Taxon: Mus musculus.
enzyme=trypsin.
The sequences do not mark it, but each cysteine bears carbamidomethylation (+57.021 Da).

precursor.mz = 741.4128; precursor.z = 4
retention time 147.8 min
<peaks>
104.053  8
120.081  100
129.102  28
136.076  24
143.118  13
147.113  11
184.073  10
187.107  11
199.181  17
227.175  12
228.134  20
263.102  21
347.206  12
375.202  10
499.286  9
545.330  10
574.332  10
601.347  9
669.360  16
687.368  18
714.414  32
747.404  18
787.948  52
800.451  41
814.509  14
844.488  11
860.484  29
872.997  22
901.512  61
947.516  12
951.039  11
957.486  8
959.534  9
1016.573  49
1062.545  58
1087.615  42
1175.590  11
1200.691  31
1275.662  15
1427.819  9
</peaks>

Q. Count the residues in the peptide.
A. 29 residues long.

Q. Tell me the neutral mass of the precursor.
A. It is 2961.622 Da, since (m/z − 1.00728) × 4 gives that value.

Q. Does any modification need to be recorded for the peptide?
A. None.

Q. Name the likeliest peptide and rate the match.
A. KAGELSTLFDVGGIFGGILAGVISDRLEK (near certain)

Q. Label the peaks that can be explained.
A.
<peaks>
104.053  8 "unknown"
120.081  100 "b3-18^2"
129.102  28 "y1-18"
136.076  24 "unknown"
143.118  13 "unknown"
147.113  11 "y1"
184.073  10 "unknown"
187.107  11 "unknown"
199.181  17 "int IL-28"
227.175  12 "int IL"
228.134  20 "int GGI"
263.102  21 "int FD"
347.206  12 "unknown"
375.202  10 "int GGIF"
499.286  9 "b5"
545.330  10 "unknown"
574.332  10 "unknown"
601.347  9 "y18^3"
669.360  16 "b7-18"
687.368  18 "b7"
714.414  32 "y14^2"
747.404  18 "y6"
787.948  52 "y15^2"
800.451  41 "b8"
814.509  14 "unknown"
844.488  11 "y16^2"
860.484  29 "y7"
872.997  22 "y17^2"
901.512  61 "y18^2"
947.516  12 "b9"
951.039  11 "y19^2"
957.486  8 "unknown"
959.534  9 "unknown"
1016.573  49 "y9"
1062.545  58 "b10"
1087.615  42 "y10"
1175.590  11 "unknown"
1200.691  31 "y11"
1275.662  15 "b13"
1427.819  9 "y14"
</peaks>

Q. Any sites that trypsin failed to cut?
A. n = 2; after K1 and R26.